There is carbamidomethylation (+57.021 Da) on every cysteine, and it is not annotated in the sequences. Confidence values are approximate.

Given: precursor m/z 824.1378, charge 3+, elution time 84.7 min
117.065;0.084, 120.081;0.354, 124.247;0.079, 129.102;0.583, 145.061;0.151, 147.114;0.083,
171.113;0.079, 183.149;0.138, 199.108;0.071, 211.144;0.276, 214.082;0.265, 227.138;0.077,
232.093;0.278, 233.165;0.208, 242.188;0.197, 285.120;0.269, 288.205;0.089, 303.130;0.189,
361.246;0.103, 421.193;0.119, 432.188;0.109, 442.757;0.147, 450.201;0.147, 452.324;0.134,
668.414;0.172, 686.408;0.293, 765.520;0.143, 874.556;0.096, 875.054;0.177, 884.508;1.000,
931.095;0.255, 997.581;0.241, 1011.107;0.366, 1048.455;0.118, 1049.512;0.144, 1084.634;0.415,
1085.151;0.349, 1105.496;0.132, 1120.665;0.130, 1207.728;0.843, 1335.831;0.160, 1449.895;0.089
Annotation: 147.114 is y1+ +K | 361.246 is y3+ +TL | 686.408 is y6+ +PDL | 884.508 is y8+ +PT | 442.757 is y8++ | 997.581 is y9+ +L | 1207.728 is y11+ +PL | 1335.831 is y12+ +K | 668.414 is y12++ | 874.556 is y16++ | 931.095 is y17++ +L | 1011.107 is y18++ +C | 1084.634 is y19++ +F | 145.061 is b2+ +SG | 232.093 is b3+ +S | 303.130 is b4+ +A | 450.201 is b5+ +F | 129.102 is y1-H2O+ | 242.188 is y2-H2O+ | 214.082 is b3-H2O+ | 285.120 is b4-H2O+ | 432.188 is b5-H2O+ | 117.065 is a2+ | 171.113 is internal PT-CO | 183.149 is internal PL-CO | 199.108 is internal PT | 211.144 is internal PL | 421.193 is internal FCL | 452.324 is internal ILKP | 120.081 is imm(F) | 875.054 is y16++ iso1
Best candidate: SGSAFCLVSILKPLLPTPDLTLK
Chance of being right: 0.99
Lower-ranked matches: -
Backbone bonds with an ion: 13 of 22; Source protein: Protein FAM117B (FAM117B, Q6P1L5); Location: 508-530; Species: Homo sapiens; Measured neutral mass: 2469.392 Da

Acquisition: Sample species: Homo sapiens. The proteins underwent trypsin digestion. Peptides were fragmented with HCD and the spectra were recorded on Q Exactive Plus.